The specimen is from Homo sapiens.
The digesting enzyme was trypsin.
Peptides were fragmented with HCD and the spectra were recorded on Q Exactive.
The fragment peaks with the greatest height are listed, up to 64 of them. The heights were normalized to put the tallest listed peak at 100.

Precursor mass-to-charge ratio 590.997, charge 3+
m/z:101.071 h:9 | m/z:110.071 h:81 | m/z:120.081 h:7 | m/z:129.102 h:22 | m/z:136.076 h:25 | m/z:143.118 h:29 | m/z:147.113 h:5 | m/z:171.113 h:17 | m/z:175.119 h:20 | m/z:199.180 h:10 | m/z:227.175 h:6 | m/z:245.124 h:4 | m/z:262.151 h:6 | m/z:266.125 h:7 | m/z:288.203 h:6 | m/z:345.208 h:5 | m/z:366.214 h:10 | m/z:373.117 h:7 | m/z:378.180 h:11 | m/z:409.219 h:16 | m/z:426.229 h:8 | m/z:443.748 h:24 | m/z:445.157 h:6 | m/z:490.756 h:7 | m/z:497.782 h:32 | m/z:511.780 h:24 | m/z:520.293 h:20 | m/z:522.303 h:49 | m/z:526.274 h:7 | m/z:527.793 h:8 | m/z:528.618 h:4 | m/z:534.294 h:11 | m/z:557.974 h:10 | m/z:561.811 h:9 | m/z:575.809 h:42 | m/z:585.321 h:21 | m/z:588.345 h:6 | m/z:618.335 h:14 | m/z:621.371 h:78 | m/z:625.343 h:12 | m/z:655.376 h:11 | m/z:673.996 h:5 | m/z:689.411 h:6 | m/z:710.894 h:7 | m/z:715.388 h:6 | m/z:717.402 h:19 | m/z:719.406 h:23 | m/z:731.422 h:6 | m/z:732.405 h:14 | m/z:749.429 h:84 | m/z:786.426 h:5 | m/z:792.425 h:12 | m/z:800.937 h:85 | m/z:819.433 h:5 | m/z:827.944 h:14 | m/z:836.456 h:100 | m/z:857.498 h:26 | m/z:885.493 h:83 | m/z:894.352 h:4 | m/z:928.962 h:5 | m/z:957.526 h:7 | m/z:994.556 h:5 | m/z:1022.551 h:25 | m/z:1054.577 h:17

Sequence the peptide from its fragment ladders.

For precursor m/z 590.997 and charge 3+: neutral mass 1769.969 Da.

y ions, from the C-terminus, starting at water plus a proton (19.018):
y1 175.119: +156.101 = R
y2 262.151: +87.032 = S
y3 409.219: +147.068 = F
y4 522.303: +113.084 = L/I
y5 621.371: +99.068 = V
y6 749.429: +128.058 = Q
y8 957.526: +208.097 = a gap that could be A + H
y9 1054.577: +97.051 = P
Gap between the last y ion and the whole peptide (MH+): 716.40 = a gap, left open

Reading from the N-terminal end, the b series starts at a proton (1.007):
b2 171.113: +170.106 = a gap that could be A + V, or G + L/I
b? 618.335: +447.222 = a gap, left open
b? 717.402: +99.067 = V
b? 885.493: +168.091 = a gap that could be A + P
b? 1022.551: +137.058 = H

b 885.493 plus y 957.526 differs from the neutral mass plus two protons by 71.04 = A

These singly charged ions give only part of the sequence: <gap 170.106><gap 447.222>VPAHQVLFSR. I and L are not distinguished.

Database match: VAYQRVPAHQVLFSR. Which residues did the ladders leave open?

The gap of 170.106 is VA, calculated 170.106.
The gap of 447.222 is YQR, calculated 447.223.
The peptide's calculated mass is 1769.969 Da.

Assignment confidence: 0.99
Peak labels:
101.071: imm(Q)
110.071: imm(H)
120.081: imm(F)
136.076: imm(Y)
143.118: a2
171.113: b2
175.119: y1
245.124: y2-17
262.151: y2
266.125: internal HQ
366.214: y6-18^2+
409.219: y3
443.748: y7^2+
511.780: b9^2+
522.303: y4
527.793: y9^2+
534.294: y13^3+
557.974: y14^3+
575.809: b10^2+
585.321: p-17^3+
618.335: b5
621.371: y5
625.343: b11^2+
655.376: y11^2+
689.411: a6
710.894: y12-17^2+
717.402: b6
719.406: y12^2+
731.422: y6-18
732.405: y6-17
749.429: y6
792.425: y13-17^2+
800.937: y13^2+
827.944: y14-17^2+
836.456: y14^2+
857.498: a8
885.493: b8
957.526: y8
994.556: a9
1022.551: b9
1054.577: y9